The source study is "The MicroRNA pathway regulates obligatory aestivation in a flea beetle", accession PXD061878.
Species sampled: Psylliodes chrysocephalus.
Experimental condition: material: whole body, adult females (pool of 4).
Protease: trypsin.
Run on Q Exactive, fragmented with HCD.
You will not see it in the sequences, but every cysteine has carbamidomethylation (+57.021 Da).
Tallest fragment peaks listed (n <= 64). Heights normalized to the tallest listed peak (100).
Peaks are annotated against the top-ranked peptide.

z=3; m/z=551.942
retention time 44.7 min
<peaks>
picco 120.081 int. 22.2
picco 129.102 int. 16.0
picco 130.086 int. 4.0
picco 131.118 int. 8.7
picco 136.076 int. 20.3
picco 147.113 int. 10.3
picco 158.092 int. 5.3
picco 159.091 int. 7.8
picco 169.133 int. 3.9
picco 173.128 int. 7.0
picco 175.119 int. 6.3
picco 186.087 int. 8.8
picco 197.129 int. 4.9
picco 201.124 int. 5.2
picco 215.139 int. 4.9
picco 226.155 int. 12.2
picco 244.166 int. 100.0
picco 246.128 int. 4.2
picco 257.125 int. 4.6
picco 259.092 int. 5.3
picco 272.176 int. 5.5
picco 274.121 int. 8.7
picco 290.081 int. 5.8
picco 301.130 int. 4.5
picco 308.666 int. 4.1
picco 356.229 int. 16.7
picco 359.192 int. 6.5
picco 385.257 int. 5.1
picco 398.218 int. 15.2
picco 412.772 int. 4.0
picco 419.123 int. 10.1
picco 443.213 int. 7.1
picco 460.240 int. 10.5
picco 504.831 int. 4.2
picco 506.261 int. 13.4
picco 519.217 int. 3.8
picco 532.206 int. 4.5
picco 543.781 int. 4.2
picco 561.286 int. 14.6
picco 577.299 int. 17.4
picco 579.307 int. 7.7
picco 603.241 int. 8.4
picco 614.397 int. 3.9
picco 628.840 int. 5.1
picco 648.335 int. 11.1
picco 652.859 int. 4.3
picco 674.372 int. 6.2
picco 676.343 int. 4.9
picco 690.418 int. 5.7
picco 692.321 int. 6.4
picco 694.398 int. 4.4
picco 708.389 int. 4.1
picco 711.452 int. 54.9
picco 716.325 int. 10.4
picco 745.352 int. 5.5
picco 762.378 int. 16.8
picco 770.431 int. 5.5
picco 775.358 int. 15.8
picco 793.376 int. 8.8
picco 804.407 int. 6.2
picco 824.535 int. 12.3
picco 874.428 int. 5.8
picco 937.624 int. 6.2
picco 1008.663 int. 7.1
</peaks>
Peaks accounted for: {"147.113": "y1 +K", "244.166": "y2 +P", "359.192": "y3 +D", "506.261": "y4 +F", "577.299": "y5 +A", "648.335": "y6 +A", "762.378": "y7 +N", "398.218": "b3 +LFH", "561.286": "b4 +Y", "692.321": "b5 +M", "793.376": "b6 +T", "129.102": "y1-18", "130.086": "y1-17", "226.155": "y2-18", "745.352": "y7-17", "775.358": "b6-18", "874.428": "b7-18", "158.092": "internal NA-28", "173.128": "internal TV-28", "186.087": "internal NA", "201.124": "internal TV", "257.125": "internal NAA", "301.130": "internal HY", "120.081": "imm(F)", "136.076": "imm(Y)"}
Potential peptides: {"LFHYMTVNAAFDPK": "near certain, 99%"}
Modifications: none
Matched intensity: 55%
Bonds covered: 11 of 13
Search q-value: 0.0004
Protein match: Sulfhydryl oxidase (PSYICH_LOCUS12, A0A9P0CI35)
Position in protein: 427-440
Precursor neutral mass: 1652.804 Da
Residues the ladder does not order: L1-H3
Probable co-eluting peptide: ICEEIAIIPTKPLR/3 at m/z 551.65, with y1 175.119, b2 274.121, y3 385.257, b4 532.206, y5 614.397, y6 711.452, b6 716.325, y7 824.535, y8 937.624, y9 1008.663